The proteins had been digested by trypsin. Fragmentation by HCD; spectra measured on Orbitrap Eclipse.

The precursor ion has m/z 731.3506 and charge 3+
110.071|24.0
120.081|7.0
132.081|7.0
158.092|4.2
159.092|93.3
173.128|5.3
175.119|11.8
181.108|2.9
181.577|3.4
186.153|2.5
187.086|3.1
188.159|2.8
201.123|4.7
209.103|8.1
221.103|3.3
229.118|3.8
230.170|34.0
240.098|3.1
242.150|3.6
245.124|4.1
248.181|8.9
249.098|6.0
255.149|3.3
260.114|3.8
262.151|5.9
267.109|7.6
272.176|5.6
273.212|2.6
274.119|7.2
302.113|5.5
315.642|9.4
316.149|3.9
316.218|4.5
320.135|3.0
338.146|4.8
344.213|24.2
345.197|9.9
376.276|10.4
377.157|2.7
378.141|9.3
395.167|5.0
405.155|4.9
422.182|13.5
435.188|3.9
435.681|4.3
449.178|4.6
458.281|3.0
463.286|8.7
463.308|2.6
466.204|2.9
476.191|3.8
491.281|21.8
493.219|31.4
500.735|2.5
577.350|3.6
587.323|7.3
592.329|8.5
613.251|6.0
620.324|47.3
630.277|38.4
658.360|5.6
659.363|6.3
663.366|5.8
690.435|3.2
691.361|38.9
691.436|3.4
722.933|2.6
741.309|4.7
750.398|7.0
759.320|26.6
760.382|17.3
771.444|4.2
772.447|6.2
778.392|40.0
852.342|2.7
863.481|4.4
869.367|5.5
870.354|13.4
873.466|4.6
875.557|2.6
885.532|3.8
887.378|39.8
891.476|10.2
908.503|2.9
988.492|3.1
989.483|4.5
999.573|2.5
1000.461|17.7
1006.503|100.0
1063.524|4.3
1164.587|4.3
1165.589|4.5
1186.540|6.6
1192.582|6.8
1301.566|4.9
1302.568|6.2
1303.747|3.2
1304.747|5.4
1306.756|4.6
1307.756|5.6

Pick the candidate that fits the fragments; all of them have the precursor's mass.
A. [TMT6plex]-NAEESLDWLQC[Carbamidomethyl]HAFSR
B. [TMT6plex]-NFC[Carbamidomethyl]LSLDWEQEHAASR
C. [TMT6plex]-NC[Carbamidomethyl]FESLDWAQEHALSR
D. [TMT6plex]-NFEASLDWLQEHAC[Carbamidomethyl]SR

Answer: D, [TMT6plex]-NFEASLDWLQEHAC[Carbamidomethyl]SR. The counts of b and y ions that match are 6 for A, 4 for B, 3 for C and 20 for D.

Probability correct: 0.99
Peak annotations:
* 1006.50 = b7
* 159.09 = imm. W
* 620.32 = b3
* 778.39 = b5
* 887.38 = y7
* 691.36 = b4
* 630.28 = y5
* 230.17 = whole tag
* 493.22 = y4
* 759.32 = y6
* 344.21 = b1
* 110.07 = imm. H
* 491.28 = b2
* 1000.46 = y8
* 760.38 = b5-H2O
* 422.18 = y3
* 870.35 = y7-NH3
* 175.12 = y1
* 891.48 = b6
* 315.64 = y5^2
* 463.29 = a2
* 592.33 = a3
* 209.10 = int. HA
* 267.11 = int. EH
* 274.12 = int. DW-CO
* 750.40 = a5
* 120.08 = imm. F
* 1192.58 = b8
* 1186.54 = y9
* 1302.57 = y10 isotope
* 613.25 = y5-NH3
* 249.10 = int. EH-H2O
* 262.15 = y2
* 663.37 = a4
* 869.37 = y7-H2O
* 302.11 = int. DW
* 173.13 = int. SL-CO
* 395.17 = int. QEH
* 405.16 = y3-NH3
* 1301.57 = y10
* 338.15 = int. EHA
* 201.12 = int. SL
* 741.31 = y6-H2O
* 873.47 = b6-H2O
* 316.22 = a1
* 989.48 = b7-NH3
* 1165.59 = a8 isotope
* 863.48 = a6
* 1164.59 = a8
* 435.68 = y7-NH3^2
* 158.09 = y1-NH3
* 245.12 = y2-NH3
* 316.15 = int. SLD
* 435.19 = y7-H2O^2
* 229.12 = int. LD
* 476.19 = y4-NH3
* 242.15 = int. LQ
* 988.49 = b7-H2O
* 320.14 = int. EHA-H2O
* 466.20 = int. QEHA
* 181.11 = int. HA-CO
* 377.16 = int. QEH-H2O
* 500.74 = y8^2
Probably co-isolated: [TMT6plex]-DLEALLNSK[TMT6plex], charge 2, m/z 730.94; its peaks: y1 376.28, b2 458.28, y2 463.31, y3 577.35, b3 587.32, b4 658.36, y4 690.44, b5 771.44